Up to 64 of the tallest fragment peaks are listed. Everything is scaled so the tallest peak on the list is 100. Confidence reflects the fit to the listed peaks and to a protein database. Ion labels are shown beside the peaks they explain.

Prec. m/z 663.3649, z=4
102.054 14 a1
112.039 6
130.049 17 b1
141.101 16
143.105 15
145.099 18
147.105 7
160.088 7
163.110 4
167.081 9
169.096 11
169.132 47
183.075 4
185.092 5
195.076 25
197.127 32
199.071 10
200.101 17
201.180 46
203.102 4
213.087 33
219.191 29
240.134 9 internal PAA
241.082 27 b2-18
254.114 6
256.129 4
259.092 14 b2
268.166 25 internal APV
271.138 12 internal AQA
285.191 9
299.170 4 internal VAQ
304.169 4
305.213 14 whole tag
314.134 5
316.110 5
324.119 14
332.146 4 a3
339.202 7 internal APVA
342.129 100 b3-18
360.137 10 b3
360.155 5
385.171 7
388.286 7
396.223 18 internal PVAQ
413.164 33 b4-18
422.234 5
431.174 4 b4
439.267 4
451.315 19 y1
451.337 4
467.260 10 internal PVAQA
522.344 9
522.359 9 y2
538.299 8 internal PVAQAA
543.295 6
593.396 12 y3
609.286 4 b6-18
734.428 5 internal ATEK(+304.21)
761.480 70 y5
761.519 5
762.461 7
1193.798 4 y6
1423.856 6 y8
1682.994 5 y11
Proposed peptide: (+42.01)-SETAPVAQAASTATEK(+304.21)PAAAK(+304.21) - 0.99
Mods: acetylation on the N-terminus, an iTRAQ 8-plex tag on K16 and an iTRAQ 8-plex tag on K21
Calculated monoisotopic mass: 2649.4435 Da
Mass error: -4.9 ppm
Matched intensity: 50%
Cleavages seen: 11 of 20
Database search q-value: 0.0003
Source protein: Histone H1.1 (H1-1, P43275)
Protein positions: 2-22
Stretches of unproven order: P5-A10, S11-A13, T14-E15, P17-A18

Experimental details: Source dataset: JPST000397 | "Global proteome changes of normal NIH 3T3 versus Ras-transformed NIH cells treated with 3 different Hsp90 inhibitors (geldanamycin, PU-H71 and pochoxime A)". The origin of the sample is Mus musculus. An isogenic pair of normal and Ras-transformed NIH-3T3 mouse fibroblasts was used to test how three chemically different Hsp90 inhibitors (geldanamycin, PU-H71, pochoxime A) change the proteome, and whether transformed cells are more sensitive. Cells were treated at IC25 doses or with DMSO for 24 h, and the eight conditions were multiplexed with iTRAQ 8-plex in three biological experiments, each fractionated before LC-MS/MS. Digest: trypsin. MS instrument: TripleTOF 5600.